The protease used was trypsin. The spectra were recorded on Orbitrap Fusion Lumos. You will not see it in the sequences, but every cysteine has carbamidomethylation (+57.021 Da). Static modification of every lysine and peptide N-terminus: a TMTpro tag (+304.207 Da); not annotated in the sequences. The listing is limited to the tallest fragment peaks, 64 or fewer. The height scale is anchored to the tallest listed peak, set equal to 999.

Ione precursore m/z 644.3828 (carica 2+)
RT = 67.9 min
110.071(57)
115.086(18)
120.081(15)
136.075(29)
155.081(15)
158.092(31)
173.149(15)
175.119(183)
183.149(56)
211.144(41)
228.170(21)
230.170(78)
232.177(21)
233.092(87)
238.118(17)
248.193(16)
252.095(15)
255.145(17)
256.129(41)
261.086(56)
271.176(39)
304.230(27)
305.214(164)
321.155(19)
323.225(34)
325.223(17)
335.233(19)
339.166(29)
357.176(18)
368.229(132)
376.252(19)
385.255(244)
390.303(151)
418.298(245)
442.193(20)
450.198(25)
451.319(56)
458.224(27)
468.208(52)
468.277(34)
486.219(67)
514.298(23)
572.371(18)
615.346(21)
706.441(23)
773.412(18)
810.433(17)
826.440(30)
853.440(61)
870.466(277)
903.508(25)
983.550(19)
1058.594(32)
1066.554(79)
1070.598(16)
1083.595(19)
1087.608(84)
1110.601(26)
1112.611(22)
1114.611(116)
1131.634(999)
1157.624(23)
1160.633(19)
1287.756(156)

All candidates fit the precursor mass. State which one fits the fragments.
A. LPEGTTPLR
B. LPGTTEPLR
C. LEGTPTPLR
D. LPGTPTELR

B fits best. Matched fragment ions of the b and y series: 6 for A, 9 for B, 5 for C and 6 for D.

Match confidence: 0.99
Peak annotations: 158.092 -> y1-17, 175.119 -> y1, 238.118 -> internal PGT-18, 256.129 -> internal PGT, 271.176 -> y2-17, 305.214 -> tag ion, 357.176 -> internal PGTT, 368.229 -> y3-17, 385.255 -> y3, 390.303 -> a1, 418.298 -> b1, 486.219 -> internal PGTTE, 514.298 -> y4, 572.371 -> b3, 615.346 -> y5, 773.412 -> y7, 853.440 -> y8-17, 870.466 -> y8, 903.508 -> b6, 1287.756 -> p